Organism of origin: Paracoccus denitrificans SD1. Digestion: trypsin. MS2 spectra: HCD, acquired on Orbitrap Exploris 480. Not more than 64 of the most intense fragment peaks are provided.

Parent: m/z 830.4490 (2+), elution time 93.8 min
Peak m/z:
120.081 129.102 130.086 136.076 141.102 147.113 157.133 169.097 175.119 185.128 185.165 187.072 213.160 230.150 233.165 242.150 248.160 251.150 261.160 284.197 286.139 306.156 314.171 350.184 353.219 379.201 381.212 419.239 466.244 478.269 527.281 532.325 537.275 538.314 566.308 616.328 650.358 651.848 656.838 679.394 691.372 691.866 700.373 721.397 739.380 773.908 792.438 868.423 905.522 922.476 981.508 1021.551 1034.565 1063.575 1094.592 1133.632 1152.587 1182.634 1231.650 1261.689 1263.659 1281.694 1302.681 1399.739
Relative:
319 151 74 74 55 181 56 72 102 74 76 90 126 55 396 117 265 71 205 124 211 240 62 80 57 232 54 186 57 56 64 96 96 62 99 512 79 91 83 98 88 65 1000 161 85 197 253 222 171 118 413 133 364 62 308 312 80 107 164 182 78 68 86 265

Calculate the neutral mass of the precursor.
1658.883 Da, found by subtracting 1.00728 from the m/z and multiplying the difference by 2.

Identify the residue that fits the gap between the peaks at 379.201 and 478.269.
The distance between the peaks is 99.068, which fits the residue mass of valine (V), 99.068.

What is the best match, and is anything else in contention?
IFPAHLIENFVMTK [99%]

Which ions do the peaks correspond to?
[(700.37, "y12^2"), (616.33, "y10^2"), (981.51, "y8"), (233.17, "a2"), (120.08, "immonium F"), (1094.59, "y9"), (248.16, "y2"), (1399.74, "y12"), (306.16, "int(PAH)"), (379.20, "y3"), (868.42, "y7"), (261.16, "b2"), (773.91, "y13^2"), (419.24, "int(PAHL)"), (147.11, "y1"), (1231.65, "y10"), (129.10, "y1-H2O"), (1182.63, "b10"), (566.31, "b5"), (679.39, "b6"), (532.33, "int(PAHLI)"), (651.85, "y11^2"), (691.37, "y12-H2O^2"), (1302.68, "y11"), (739.38, "y6"), (130.09, "y1-NH3"), (169.10, "int(PA)"), (251.15, "int(HL)"), (1281.69, "b11"), (691.87, "y12-NH3^2"), (538.31, "a5"), (478.27, "y4"), (141.10, "int(PA-CO)"), (230.15, "y2-H2O")]
Probable second peptide in the scan: EGVLQVELAALAYQR, charge 2, m/z 830.45; its peaks: y1 175.12, b2 187.07, b3 286.14, y3 466.24, b5 527.28, y4 537.28, y5 650.36, y6 721.40, y7 792.44, y8 905.52, y9 1034.57, y10 1133.63, y11 1261.69